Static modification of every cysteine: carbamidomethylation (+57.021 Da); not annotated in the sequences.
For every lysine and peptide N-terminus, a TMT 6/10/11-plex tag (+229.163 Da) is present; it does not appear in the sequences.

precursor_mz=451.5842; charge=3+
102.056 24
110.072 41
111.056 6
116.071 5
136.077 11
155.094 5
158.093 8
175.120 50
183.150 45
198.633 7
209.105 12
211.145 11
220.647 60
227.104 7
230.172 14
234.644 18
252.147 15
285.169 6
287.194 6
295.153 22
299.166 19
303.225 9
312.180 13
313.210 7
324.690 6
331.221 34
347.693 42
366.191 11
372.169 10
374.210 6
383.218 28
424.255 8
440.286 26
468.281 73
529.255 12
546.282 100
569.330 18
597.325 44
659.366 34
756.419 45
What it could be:
* THEPIYAHR (prob. 0.99)
Mass error: +8.0 ppm
Bonds covered: 8 of 8
Observed mass: 1351.731 Da
Order not shown by the fragments: none
Peak identities: {"102.056": "immonium E", "110.072": "immonium H", "136.077": "immonium Y", "158.093": "y1-NH3", "175.120": "y1", "183.150": "internal PI-CO", "209.105": "internal AH", "211.145": "internal PI", "227.104": "internal EP", "230.172": "tag ion", "234.644": "b2++", "295.153": "y2-NH3", "299.166": "b3++", "303.225": "a1", "312.180": "y2", "331.221": "b1", "347.693": "b4++", "366.191": "y3-NH3", "372.169": "internal YAH", "374.210": "internal PIY", "383.218": "y3", "440.286": "a2", "468.281": "b2", "529.255": "y4-NH3", "546.282": "y4", "569.330": "a3", "597.325": "b3", "659.366": "y5", "756.419": "y6"}

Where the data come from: Organism of origin: Desulfitobacterium hafniense DCB-2. The proteins underwent trypsin digestion. Recorded with HCD fragmentation (instrument: Orbitrap Fusion Lumos).